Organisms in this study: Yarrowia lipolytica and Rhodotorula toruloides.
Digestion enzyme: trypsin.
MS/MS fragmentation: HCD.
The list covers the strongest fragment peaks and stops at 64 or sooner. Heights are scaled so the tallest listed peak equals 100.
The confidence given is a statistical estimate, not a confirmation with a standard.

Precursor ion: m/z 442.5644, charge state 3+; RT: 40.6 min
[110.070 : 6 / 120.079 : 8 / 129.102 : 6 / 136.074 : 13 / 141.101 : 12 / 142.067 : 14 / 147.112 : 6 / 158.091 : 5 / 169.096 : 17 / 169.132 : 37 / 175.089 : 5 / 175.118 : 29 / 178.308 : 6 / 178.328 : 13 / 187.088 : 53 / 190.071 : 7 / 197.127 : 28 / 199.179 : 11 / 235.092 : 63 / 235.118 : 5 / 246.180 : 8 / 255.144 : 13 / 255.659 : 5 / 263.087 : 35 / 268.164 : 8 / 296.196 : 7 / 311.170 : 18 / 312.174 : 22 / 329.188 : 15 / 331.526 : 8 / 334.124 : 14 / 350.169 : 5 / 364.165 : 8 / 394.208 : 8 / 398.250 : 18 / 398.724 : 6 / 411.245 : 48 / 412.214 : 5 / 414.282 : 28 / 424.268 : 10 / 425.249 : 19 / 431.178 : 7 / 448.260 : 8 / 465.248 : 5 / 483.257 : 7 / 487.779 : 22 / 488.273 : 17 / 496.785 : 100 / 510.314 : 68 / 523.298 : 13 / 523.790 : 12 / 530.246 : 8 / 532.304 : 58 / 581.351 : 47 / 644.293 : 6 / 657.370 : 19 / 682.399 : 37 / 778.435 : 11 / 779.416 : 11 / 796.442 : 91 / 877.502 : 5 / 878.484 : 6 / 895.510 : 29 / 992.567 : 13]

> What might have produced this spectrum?
1. MMAPVNTAVVHR	99%

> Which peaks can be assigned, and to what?
110.070 = imm. H | 141.101 = AP-28 internal | 158.091 = y1-17 | 169.096 = AP internal | 169.132 = PV-28 internal | 175.118 = y1 | 197.127 = PV internal | 235.092 = a2 | 255.659 = y4(2+) | 263.087 = b2 | 268.164 = APV internal | 311.170 = PVN internal | 312.174 = y2 | 331.526 = y9(3+) | 334.124 = b3 | 398.724 = y7(2+) | 411.245 = y3 | 431.178 = b4 | 448.260 = y8(2+) | 483.257 = PVNTA internal | 487.779 = y9-18(2+) | 488.273 = y9-17(2+) | 496.785 = y9(2+) | 510.314 = y4 | 523.298 = y10-18(2+) | 523.790 = y10-17(2+) | 530.246 = b5 | 532.304 = y10(2+) | 581.351 = y5 | 644.293 = b6 | 682.399 = y6 | 778.435 = y7-18 | 779.416 = y7-17 | 796.442 = y7 | 877.502 = y8-18 | 878.484 = y8-17 | 895.510 = y8 | 992.567 = y9